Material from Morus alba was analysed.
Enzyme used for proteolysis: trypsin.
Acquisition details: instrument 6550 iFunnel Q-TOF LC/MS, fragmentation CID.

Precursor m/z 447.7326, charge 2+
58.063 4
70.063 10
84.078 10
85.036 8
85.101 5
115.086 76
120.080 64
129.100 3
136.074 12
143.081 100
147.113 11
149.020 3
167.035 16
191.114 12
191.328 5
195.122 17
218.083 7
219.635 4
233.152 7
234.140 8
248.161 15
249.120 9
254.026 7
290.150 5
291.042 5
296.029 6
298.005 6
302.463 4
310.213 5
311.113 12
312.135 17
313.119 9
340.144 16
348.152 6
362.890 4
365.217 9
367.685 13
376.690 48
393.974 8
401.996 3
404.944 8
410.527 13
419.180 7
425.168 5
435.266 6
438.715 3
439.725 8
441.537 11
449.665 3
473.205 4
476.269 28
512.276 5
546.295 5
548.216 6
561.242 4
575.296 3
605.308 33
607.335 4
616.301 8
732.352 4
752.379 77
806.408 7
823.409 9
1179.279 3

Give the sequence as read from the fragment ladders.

The precursor sits at m/z 447.7326 with charge 2+, so the neutral mass is 893.451 Da.

Reading the y ions from the C-terminus, with water plus a proton (19.018) as the start:
y1 147.113: +128.095 = K
y2 248.161: +101.048 = T
y4 476.269: +228.108 = a gap, perhaps D + L/I, or E + V, or M + P
y5 605.308: +129.039 = E
y6 752.379: +147.071 = F
y7 823.409: +71.030 = A
From the last y ion to the whole peptide (MH+): 71.05 = A

Here is the b series, read from the N-terminus and starting from a proton (1.007):
b2 143.081: +142.074 = perhaps A + A
b3 290.150: +147.069 = F

What the steps support is AAFE[228.108]TK; they leave the rest open.

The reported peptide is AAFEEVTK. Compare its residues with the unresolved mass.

The gap of 228.108 is EV, calculated 228.111.
The peptide's calculated mass is 893.449 Da.

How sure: 99%
Peaks accounted for: 115.086 a2; 120.080 imm. F; 143.081 b2; 147.113 y1; 248.161 y2; 290.150 b3; 348.152 AFE internal; 367.685 y6-H2O++; 376.690 y6++; 476.269 y4; 605.308 y5; 752.379 y6; 806.408 y7-NH3; 823.409 y7